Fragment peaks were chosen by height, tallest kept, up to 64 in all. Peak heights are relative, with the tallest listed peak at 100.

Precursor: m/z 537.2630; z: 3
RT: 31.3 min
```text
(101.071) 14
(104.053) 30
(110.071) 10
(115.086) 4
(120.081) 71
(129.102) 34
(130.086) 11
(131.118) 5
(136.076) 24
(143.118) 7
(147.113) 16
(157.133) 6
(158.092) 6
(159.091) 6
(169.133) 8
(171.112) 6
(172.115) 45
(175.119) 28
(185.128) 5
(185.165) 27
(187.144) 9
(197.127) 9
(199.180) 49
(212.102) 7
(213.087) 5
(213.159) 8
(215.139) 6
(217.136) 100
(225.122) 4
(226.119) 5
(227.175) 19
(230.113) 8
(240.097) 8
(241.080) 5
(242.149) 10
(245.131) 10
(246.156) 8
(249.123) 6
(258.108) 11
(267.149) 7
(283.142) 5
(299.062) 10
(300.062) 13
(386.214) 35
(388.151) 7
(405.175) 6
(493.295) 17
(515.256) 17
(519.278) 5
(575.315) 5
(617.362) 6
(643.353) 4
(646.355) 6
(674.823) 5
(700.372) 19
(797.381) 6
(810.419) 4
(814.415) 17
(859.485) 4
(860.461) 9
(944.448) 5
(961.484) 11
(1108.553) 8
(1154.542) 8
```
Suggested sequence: MIQEFFNGKEPNR (confidence 99%)
Mods: none
Molecular formula: C71H108N20O21S
Monoisotopic mass: 1608.7719 Da
Precursor mass error: -2.9 ppm
Bonds covered: 9 of 12
Neutral mass: 1608.767 Da
Stretches of unproven order: M1-I2, Q3-E4, P11-N12
Ion assignments: Q immonium at 101.071; M immonium at 104.053; F immonium at 120.081; y1-NH3 at 158.092; y1 at 175.119; internal PN at 212.102; a2 at 217.136; internal QE-CO at 230.113; internal QE-H2O at 240.097; internal IQ at 242.149; b2 at 245.131; y4-H2O^2 at 249.123; internal QE at 258.108; y3 at 386.214; internal QEF at 405.175; y4 at 515.256; y5 at 643.353; y6 at 700.372; y7-NH3 at 797.381; y7 at 814.415; y8-NH3 at 944.448; y8 at 961.484; y9 at 1108.553

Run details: The sample under study is from Prorocentrum donghaiense. Sample conditions: material: cells (field phytoplankton); setting: coastal sea, dinoflagellate bloom area; extract: tryptic peptides, high-pH reversed-phase fraction. Digestion protease: trypsin. Recorded with HCD fragmentation (instrument: Q Exactive HF).